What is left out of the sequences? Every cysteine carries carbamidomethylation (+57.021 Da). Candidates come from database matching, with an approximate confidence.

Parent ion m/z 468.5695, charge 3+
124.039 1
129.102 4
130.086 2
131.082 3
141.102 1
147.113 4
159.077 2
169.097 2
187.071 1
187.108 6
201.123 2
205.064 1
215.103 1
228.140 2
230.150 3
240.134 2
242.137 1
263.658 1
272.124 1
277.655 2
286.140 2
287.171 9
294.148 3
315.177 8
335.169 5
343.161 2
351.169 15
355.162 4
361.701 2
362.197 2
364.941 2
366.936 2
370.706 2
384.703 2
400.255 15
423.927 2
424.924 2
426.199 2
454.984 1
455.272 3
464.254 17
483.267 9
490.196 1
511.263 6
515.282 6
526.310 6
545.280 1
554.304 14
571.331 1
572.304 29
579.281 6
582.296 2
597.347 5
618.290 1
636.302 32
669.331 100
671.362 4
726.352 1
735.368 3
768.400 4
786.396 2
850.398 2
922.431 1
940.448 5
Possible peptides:
1. SARPAADVGDIGM[+15.9949]K (confidence 99%)
Mods: oxidation on M13
Molecular formula: C57H98N18O21S
Precursor mass error: -0.6 ppm
Bond coverage: 11 of 13
From protein: Sialic acid-binding Ig-like lectin 7 (SIGLEC7, Q9Y286)
Residues the ladder does not order: S1-A2, P4-A5
Peak labels: b7 669.331; y6 636.302; y6-CH4SO 572.304; y4 464.254; y3 351.169; y4-CH4SO 400.255; b6 554.304; b5 483.267; y3-CH4SO 287.171; b3 315.177; y5-CH4SO 515.282; y5 579.281; int DV-CO 187.108; a6 526.310; b7²⁺ 335.169; b10 940.448; int PAAD 355.162; y1-H2O 129.102; y1 147.113; b8 768.400; a2 131.082; y2 294.148; y7 735.368; y2-CH4SO 230.150; a5 455.272; b2 159.077; int ADVG 343.161; b6²⁺ 277.655; int PAA 240.134; int PA 169.097; y1-NH3 130.086; y8-CH4SO 786.396; b8²⁺ 384.703; int ADV 286.140; y8 850.398; int PA-CO 141.102; int GM[+15.9949] 205.064; int DV 215.103; b10-H2O 922.431; y6-H2O 618.290; int DVG 272.124; b5²⁺ 242.137; int AD 187.071

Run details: Taxon: Homo sapiens. Digested with trypsin. Ions fragmented via HCD.